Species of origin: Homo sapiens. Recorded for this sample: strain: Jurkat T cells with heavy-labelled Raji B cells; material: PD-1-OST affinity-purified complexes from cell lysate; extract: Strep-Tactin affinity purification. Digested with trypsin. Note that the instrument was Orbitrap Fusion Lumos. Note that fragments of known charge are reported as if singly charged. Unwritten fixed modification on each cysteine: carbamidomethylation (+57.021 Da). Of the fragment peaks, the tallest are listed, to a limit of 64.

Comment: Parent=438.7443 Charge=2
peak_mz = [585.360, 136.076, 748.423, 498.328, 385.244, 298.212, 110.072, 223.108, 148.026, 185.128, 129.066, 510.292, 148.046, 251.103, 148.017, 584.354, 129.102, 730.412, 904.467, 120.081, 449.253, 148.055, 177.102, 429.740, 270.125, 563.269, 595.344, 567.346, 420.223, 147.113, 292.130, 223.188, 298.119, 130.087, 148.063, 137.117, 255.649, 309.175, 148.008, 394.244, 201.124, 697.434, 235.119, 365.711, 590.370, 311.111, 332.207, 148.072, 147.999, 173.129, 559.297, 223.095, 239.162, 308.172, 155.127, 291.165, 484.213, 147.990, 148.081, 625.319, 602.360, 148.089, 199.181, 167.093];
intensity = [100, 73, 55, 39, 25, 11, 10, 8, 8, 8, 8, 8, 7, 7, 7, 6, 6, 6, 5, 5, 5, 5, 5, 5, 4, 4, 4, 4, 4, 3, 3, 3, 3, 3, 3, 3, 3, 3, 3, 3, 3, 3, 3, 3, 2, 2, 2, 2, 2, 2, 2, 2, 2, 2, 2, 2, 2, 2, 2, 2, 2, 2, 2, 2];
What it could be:
* GAYSLSIR(+10)	very strong
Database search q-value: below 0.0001; Order not shown by the fragments: G1-A2
Explained peaks: 129.066: b2, 136.076: imm. Y, 173.129: int. SL-CO, 185.128: y1, 201.124: int. SL, 223.108: int. YS-CO, 251.103: int. YS, 292.130: b3, 298.212: y2, 365.711: y6-H2O²⁺, 385.244: y3, 429.740: parent-H2O²⁺, 498.328: y4, 567.346: y5-H2O, 585.360: y5, 730.412: y6-H2O, 748.423: y6